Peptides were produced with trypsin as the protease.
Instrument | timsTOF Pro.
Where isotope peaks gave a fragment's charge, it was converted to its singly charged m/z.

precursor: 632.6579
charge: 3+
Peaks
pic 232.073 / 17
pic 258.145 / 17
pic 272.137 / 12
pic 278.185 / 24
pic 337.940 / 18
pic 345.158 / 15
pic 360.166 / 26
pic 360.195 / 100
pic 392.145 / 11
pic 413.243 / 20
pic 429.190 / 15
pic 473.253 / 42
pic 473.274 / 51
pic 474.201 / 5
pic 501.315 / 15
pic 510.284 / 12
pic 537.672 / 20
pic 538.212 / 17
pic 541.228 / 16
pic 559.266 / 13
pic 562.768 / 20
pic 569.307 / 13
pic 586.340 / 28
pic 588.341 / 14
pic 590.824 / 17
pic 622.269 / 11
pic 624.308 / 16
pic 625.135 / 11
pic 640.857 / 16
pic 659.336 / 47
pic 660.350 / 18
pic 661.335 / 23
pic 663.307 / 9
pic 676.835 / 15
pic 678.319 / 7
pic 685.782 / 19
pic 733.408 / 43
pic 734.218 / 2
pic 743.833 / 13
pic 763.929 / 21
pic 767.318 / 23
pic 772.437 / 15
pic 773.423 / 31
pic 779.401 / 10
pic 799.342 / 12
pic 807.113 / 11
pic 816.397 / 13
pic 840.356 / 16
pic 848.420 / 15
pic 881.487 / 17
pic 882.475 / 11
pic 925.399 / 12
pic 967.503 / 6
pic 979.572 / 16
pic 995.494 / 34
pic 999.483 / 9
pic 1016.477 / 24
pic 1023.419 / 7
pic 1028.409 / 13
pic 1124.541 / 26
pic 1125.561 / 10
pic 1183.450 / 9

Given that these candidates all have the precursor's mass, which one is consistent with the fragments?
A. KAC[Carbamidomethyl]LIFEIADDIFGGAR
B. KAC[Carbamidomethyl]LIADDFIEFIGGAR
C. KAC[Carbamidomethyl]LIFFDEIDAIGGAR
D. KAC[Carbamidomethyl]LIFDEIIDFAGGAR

Choose C, KAC[Carbamidomethyl]LIFFDEIDAIGGAR.

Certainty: confident
Peak labels: 345.158 (int(AC[Carbamidomethyl]L)) | 360.166 (b3) | 360.195 (y4) | 392.145 (int(FDE)) | 473.253 (b4) | 473.274 (y5) | 562.768 (b9 2+) | 569.307 (b5-NH3) | 586.340 (b5) | 659.336 (y7) | 676.835 (b11 2+) | 733.408 (b6) | 772.437 (y8) | 967.503 (a8) | 995.494 (b8) | 999.483 (y10-NH3) | 1016.477 (y10) | 1124.541 (b9)